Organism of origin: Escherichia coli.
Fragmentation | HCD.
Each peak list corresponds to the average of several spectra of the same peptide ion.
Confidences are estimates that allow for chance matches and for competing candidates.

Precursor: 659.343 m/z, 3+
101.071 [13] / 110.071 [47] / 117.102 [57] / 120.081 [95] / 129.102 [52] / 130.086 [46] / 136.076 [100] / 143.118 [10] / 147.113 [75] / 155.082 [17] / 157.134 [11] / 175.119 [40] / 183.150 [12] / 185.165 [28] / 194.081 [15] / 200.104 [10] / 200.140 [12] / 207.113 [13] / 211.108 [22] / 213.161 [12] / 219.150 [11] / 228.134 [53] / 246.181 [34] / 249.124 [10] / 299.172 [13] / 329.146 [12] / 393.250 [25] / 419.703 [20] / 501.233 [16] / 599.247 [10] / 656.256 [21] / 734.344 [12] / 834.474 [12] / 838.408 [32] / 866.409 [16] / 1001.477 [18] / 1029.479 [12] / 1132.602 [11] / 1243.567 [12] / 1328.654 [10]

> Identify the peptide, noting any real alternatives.
VQAYDGPIYIADAALFVK and a sodium ion in place of a proton (+21.982 Da), position not fixed by the fragments, secure

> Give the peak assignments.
[(101.07, "imm(Q)"), (120.08, "imm(F)"), (129.10, "y1-H2O"), (130.09, "y1-NH3"), (136.08, "imm(Y)"), (147.11, "y1"), (155.08, "int(GP)"), (200.10, "int(QA)"), (200.14, "a2"), (211.11, "b2-NH3"), (228.13, "b2"), (246.18, "y2"), (299.17, "b3"), (329.15, "int(ADAA)"), (393.25, "y3"), (599.25, "b5"), (656.26, "b6"), (834.47, "y8"), (838.41, "a8"), (866.41, "b8"), (1001.48, "a9"), (1029.48, "b9")]

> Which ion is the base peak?
m/z 136.076 is imm(Y): the immonium ion of tyrosine.

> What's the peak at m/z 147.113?
m/z 147.113 is y1: the last residue (K), charge 1+.